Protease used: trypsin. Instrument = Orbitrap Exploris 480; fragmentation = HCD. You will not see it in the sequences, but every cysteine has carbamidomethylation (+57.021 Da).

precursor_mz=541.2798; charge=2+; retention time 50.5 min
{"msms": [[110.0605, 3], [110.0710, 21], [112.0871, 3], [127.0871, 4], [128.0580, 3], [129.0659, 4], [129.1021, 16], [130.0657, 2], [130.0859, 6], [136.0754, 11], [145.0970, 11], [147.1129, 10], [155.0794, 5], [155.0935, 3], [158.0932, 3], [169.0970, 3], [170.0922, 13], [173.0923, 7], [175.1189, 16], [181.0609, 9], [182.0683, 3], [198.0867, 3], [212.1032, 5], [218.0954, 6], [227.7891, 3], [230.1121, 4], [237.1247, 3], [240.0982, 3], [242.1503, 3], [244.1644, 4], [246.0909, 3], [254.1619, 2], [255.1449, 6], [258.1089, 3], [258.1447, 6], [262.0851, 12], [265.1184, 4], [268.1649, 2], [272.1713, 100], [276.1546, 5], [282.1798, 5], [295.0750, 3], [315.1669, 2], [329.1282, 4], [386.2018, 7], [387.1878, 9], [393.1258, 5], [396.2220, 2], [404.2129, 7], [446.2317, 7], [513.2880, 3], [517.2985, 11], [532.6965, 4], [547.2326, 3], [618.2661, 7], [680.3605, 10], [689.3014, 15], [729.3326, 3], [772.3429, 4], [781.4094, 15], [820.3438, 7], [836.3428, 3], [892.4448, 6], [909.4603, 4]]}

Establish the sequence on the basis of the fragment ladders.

Since the precursor at m/z 541.2798 has charge 2+, its neutral mass is 1080.545 Da.

y series, read from the C-terminus, beginning at water plus a proton (19.018):
y1 147.1129: +128.0951 = K
y2 276.1546: +129.0417 = E
y3 404.2129: +128.0583 = Q
y4 517.2985: +113.0856 = L/I
y5 680.3605: +163.0620 = Y
y6 781.4094: +101.0489 = T
y7 909.4603: +128.0509 = Q
Step from the final y ion to the whole peptide (MH+): 172.09 = a gap, perhaps A + T

These singly charged ions give only part of the sequence: <172.09>QTYLQEK. Leu and Ile weigh the same, so both are written L.

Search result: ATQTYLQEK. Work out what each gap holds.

- AT: calculated 172.085, observed 172.09
Its calculated mass is 1080.545 Da, and the precursor gives 1080.545.

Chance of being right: 99%
Fragment assignments:
m/z 129.1021: y1-18
m/z 781.4094: y6
m/z 136.0754: imm(Y)
m/z 145.0970: a2
m/z 517.2985: y4
m/z 147.1129: y1
m/z 680.3605: y5
m/z 387.1878: y3-17
m/z 404.2129: y3
m/z 446.2317: y7-18^2+
m/z 386.2018: y3-18
m/z 173.0923: b2
m/z 258.1447: y2-18
m/z 130.0859: y1-17
m/z 892.4448: y7-17
m/z 155.0794: b2-18
m/z 276.1546: y2
m/z 909.4603: y7
Probably mixed in: NM(+15.99)MAACDPR/2 at m/z 541.21, with y1 175.1189, b2 262.0851, y2 272.1713, b3 393.1258, y4 547.2326, y5 618.2661, y6 689.3014, y7 820.3438